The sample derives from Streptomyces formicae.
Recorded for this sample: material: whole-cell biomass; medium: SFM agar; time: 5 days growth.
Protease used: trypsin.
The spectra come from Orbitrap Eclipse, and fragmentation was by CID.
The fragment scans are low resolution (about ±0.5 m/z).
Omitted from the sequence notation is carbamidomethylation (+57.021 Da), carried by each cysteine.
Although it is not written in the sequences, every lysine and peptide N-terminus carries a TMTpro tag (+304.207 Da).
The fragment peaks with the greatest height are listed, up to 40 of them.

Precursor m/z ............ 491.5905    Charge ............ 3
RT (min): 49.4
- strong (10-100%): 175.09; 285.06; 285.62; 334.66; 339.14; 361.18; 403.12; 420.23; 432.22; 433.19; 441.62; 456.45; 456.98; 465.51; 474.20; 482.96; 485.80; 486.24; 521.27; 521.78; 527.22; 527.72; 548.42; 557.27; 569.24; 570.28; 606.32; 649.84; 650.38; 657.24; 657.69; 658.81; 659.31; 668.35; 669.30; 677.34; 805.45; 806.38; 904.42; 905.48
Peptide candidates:
1) DWAQVHAADR: high
PTMs: only the fixed ones
Formula: C58[13C]7H98N18[15N]2O19
Error: +0.3 ppm
Intensity explained: 60%
Backbone bonds with an ion: 8 of 9
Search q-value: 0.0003
From protein: Octaprenyl-diphosphate synthase (KY5_5380, A0A291QFR2)
Protein positions: 320-329
Taxon: Streptomyces formicae
Observed mass: 1471.750 Da
Stretches of unproven order: A8-D9
Interpreted peaks:
mz,ion
175.09,y1
285.06,y5^2
334.66,y6^2
361.18,y3
420.23,b1
432.22,y4
433.19,y4 13C
485.80,prec-H2O^3
521.27,b6^2
527.72,y9^2
557.27,b7^2
569.24,y5
606.32,b2
649.84,b9^2
659.31,b3-H2O
668.35,y6
669.30,y6 13C
677.34,b3
805.45,b4
806.38,b4 13C
904.42,b5
905.48,b5 13C